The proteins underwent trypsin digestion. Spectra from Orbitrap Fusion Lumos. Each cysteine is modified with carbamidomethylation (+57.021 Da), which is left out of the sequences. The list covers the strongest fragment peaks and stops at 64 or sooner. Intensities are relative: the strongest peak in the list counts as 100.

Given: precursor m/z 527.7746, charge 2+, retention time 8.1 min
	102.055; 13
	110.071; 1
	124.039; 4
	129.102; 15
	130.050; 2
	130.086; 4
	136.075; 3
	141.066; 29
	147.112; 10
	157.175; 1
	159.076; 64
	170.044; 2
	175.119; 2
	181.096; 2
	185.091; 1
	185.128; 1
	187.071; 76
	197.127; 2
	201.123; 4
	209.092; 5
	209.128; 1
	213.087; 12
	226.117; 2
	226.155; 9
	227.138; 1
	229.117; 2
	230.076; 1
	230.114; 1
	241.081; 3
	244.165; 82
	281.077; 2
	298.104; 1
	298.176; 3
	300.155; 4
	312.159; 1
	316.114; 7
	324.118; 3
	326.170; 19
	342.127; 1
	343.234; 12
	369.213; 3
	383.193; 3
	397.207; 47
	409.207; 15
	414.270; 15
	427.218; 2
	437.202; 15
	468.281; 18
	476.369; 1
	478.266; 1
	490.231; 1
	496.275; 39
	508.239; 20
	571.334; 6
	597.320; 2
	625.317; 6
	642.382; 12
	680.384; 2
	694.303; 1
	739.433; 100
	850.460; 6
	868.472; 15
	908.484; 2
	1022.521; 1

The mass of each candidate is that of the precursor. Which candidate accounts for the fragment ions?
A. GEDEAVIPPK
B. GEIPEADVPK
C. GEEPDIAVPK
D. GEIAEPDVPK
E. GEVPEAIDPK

Option C. Matches among the b and y ions: 4 for A, 7 for B, 9 for C, 6 for D and 5 for E.

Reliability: almost certain, 99%
Interpreted peaks: {"E immonium": 102.055, "y(1)-H2O": 129.102, "y(1)-NH3": 130.086, "y(1)": 147.112, "a(2)": 159.076, "internal PD-CO": 185.091, "internal IA": 185.128, "b(2)": 187.071, "internal VP": 197.127, "internal DI-CO": 201.123, "internal PD": 213.087, "y(2)-H2O": 226.155, "y(2)-NH3": 227.138, "internal DI": 229.117, "y(2)": 244.165, "b(3)-H2O": 298.104, "internal DIA": 300.155, "b(3)": 316.114, "internal EPD-H2O": 324.118, "internal PDI": 326.170, "internal EPD": 342.127, "y(3)": 343.234, "internal PDIA": 397.207, "y(4)": 414.270, "internal PDIAV": 496.275, "y(6)": 642.382, "b(7)-H2O": 694.303, "y(7)": 739.433, "y(8)-H2O": 850.460, "y(8)": 868.472}